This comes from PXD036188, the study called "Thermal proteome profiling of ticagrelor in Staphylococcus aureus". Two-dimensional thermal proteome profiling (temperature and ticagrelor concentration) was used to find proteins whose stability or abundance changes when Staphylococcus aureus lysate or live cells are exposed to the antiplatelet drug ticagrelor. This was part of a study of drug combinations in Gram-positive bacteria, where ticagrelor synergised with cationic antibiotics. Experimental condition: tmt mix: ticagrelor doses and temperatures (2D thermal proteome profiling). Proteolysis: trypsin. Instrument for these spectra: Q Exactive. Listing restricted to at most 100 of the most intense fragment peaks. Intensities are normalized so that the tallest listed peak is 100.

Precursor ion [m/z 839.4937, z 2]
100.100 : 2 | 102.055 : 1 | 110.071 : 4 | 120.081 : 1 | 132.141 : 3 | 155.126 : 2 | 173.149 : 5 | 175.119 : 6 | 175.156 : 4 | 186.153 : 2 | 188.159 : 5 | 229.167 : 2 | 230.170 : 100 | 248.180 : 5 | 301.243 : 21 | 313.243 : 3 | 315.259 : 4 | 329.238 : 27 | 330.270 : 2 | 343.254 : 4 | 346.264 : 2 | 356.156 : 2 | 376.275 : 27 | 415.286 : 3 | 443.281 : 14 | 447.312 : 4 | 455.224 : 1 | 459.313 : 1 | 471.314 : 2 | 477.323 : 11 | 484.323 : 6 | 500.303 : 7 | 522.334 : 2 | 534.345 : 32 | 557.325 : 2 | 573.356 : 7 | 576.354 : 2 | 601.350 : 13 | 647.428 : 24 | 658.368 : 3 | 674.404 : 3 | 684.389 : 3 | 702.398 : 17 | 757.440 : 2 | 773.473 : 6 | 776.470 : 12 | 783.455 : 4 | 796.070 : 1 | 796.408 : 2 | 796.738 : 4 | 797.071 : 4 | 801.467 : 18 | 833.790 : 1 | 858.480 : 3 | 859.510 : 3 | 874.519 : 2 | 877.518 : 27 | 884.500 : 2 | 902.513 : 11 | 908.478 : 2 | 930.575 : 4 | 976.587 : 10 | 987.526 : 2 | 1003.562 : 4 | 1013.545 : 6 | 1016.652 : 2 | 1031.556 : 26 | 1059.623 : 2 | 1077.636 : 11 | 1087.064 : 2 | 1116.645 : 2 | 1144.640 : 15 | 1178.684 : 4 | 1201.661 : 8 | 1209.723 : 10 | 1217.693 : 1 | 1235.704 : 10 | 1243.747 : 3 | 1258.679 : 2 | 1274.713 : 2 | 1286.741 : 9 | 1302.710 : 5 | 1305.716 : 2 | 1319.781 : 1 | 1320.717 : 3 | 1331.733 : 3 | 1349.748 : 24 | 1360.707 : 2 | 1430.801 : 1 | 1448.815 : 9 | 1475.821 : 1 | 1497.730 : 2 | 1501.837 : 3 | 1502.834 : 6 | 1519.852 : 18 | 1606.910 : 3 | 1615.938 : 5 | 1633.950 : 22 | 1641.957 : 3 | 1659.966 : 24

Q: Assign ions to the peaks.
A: 376.28 is y1, 477.32 is y2, 534.35 is y3, 647.43 is y4, 776.47 is y5, 877.52 is y6, 976.59 is y7, 1077.64 is y8, 1178.68 is y9, 1235.70 is y10, 1349.75 is y11, 329.24 is b1, 443.28 is b2, 500.30 is b3, 601.35 is b4, 702.40 is b5, 801.47 is b6, 902.51 is b7, 1031.56 is b8, 1144.64 is b9, 1201.66 is b10, 1302.71 is b11, 459.31 is y2-18, 859.51 is y6-18, 1059.62 is y8-18, 1217.69 is y10-18, 1331.73 is y11-18, 684.39 is b5-18, 783.46 is b6-18, 884.50 is b7-18, 1013.55 is b8-18, 301.24 is a1, 415.29 is a2, 573.36 is a4, 674.40 is a5, 773.47 is a6, 874.52 is a7, 1003.56 is a8, 1116.65 is a9, 1274.71 is a11, 102.06 is imm(E), 230.17 is tag ion

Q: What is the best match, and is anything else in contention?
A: {"[TMT6plex]-VNGTTVTELGTK[TMT6plex]": 0.99}